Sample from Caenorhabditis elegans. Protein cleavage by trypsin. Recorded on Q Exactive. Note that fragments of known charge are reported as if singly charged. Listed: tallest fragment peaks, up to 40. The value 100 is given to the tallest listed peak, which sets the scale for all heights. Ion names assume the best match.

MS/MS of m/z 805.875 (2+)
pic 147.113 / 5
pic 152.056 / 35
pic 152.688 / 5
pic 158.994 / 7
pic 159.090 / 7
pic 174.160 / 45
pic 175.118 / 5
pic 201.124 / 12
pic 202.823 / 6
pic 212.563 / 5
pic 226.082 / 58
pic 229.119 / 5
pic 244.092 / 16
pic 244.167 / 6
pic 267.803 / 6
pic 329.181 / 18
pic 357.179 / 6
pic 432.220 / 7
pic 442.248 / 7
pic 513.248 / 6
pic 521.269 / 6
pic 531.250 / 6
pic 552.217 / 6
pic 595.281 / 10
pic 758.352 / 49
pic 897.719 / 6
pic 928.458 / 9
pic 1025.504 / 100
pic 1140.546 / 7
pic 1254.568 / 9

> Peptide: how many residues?
Residues: 13.

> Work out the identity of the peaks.
175.118 [y(1)+], 432.220 [y(3)+], 595.281 [y(4)+], 758.352 [y(5)+], 928.458 [y(7)+], 1025.504 [y(8)+], 513.248 [y(8)++], 1254.568 [y(10)+], 244.092 [b(2)+], 357.179 [b(3)+], 226.082 [b(2)-H2O+], 329.181 [a(3)+], 201.124 [int(LD-CO)], 229.119 [int(LD)]

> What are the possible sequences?
  [Acetyl]-SNLDNPGIYYQER	0.99

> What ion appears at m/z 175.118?
It is y(1)+ at m/z 175.118: the last residue (R), charge 1+.

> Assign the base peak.
Ion: y(8)+. m/z: 1025.504. Corresponds to the last 8 residues (PGIYYQER), charge 1+.

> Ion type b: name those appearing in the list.
b2 and b3.